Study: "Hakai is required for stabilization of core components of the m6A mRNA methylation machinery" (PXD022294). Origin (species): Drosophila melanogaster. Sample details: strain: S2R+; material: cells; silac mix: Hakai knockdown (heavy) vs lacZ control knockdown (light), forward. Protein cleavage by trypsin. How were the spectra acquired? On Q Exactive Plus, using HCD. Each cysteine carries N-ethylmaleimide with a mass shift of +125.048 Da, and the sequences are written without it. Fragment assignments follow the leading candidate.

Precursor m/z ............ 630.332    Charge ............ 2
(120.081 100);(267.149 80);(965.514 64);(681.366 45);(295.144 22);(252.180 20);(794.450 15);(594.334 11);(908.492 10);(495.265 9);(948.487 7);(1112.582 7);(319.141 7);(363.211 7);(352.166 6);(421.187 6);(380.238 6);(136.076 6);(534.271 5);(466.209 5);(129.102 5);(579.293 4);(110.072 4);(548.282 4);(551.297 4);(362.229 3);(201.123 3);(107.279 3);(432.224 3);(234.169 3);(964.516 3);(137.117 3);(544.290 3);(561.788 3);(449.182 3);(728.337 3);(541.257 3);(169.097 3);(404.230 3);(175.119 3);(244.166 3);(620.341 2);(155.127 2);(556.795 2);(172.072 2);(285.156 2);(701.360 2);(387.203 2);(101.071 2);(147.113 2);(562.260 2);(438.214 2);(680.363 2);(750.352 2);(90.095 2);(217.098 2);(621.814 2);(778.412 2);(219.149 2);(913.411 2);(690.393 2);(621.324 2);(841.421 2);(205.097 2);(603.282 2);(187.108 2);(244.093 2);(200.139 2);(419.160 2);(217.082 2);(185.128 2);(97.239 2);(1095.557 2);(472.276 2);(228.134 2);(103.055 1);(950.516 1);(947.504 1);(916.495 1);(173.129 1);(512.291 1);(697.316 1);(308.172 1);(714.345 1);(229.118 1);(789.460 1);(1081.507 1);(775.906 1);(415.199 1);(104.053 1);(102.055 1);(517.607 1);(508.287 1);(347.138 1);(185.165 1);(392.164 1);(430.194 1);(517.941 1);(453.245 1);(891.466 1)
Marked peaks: 155.127 [y1+], 252.180 [y2+], 380.238 [y3+], 495.265 [y4+], 594.334 [y5+], 681.366 [y6+], 794.450 [y7+], 908.492 [y8+], 965.514 [y9+], 1112.582 [y10+], 556.795 [y10++], 295.144 [b2+], 352.166 [b3+], 466.209 [b4+], 579.293 [b5+], 137.117 [y1-H2O+], 234.169 [y2-H2O+], 362.229 [y3-H2O+], 363.211 [y3-NH3+], 891.466 [y8-NH3+], 947.504 [y9-H2O+], 948.487 [y9-NH3+], 1095.557 [y10-NH3+], 548.282 [y10-NH3++], 449.182 [b4-NH3+], 562.260 [b5-NH3+], 267.149 [a2+], 438.214 [a4+], 551.297 [a5+], 621.324 [precursor-H2O++], 621.814 [precursor-NH3++], 169.097 [internal SV-H2O], 172.072 [internal GN], 173.129 [internal LS-CO], 187.108 [internal SV], 200.139 [internal NL-CO], 201.123 [internal LS], 205.097 [internal FG], 228.134 [internal NL], 244.093 [internal DQ], 285.156 [internal GNL], 319.141 [internal FGN], 430.194 [internal SVDQ], 432.224 [internal FGNL], 101.071 [immonium Q], 120.081 [immonium F]
Ranked matches:
1. FFGNLSVDQPK(+8.01), probability 99%
PTMs: a heavy SILAC label on K11
Formula: C52[13C]6H86N12[15N]2O17
Matched intensity: 81%
Cleavages seen: 10 of 10
Protein match: PTB domain-containing adapter protein ced-6 (ced-6, Q7JUY7)
Residues: 93-103
Observed mass: 1258.649 Da